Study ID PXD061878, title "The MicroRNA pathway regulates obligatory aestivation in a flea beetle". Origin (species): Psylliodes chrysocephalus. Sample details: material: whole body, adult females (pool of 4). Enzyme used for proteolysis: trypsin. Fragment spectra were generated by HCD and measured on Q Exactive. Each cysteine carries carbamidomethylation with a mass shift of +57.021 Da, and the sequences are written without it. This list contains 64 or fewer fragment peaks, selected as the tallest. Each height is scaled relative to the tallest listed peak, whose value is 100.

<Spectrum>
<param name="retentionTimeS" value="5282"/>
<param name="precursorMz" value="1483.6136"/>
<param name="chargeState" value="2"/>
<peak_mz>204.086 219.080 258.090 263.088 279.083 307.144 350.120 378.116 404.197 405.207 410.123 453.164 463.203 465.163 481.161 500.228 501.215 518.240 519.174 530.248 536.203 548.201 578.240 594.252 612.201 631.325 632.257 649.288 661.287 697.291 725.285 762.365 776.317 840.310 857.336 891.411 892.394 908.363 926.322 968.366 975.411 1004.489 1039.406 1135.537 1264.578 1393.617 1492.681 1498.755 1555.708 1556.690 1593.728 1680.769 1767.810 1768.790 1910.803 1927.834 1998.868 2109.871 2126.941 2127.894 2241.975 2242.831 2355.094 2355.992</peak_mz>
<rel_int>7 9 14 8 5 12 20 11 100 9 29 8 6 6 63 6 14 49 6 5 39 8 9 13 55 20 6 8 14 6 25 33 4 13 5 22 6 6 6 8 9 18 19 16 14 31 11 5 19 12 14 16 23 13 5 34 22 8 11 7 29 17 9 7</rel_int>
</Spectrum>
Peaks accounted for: {"258.090": "int. PC", "263.088": "int. MM", "279.083": "b2+", "307.144": "y2+", "404.197": "y3+", "410.123": "b3+", "453.164": "a4+", "465.163": "int. MMAM", "481.161": "b4+", "500.228": "y4-H2O+", "501.215": "y4-NH3+", "518.240": "y4+", "548.201": "b5-CH4SO+", "612.201": "b5+", "631.325": "y5+", "661.287": "b6-CH4SO+", "697.291": "a6+", "725.285": "b6+", "762.365": "y6+", "776.317": "b7-CH4SO+", "840.310": "b7+", "891.411": "y7+", "968.366": "b8+", "975.411": "b9-CH4SO+", "1004.489": "y8+", "1039.406": "b9+", "1135.537": "y9+", "1264.578": "y10+", "1393.617": "y11+", "1492.681": "y12+", "1593.728": "y13+", "1680.769": "y14+", "1767.810": "y15+", "1910.803": "y16-NH3+", "1927.834": "y16+", "1998.868": "y17+", "2109.871": "y18-NH3+", "2126.941": "y18+", "2241.975": "y19+"}
Assignment: M[Oxidation]MMAMIDQACSSTVEEMLEMLNPCK [0.60]; alternatively MM[Oxidation]MAMIDQACSSTVEEMLEMLNPCK [0.25]; alternatively MMM[Oxidation]AMIDQACSSTVEEMLEMLNPCK [0.15]
These differ only in where the modification sits.
Measured neutral mass: 2965.213 Da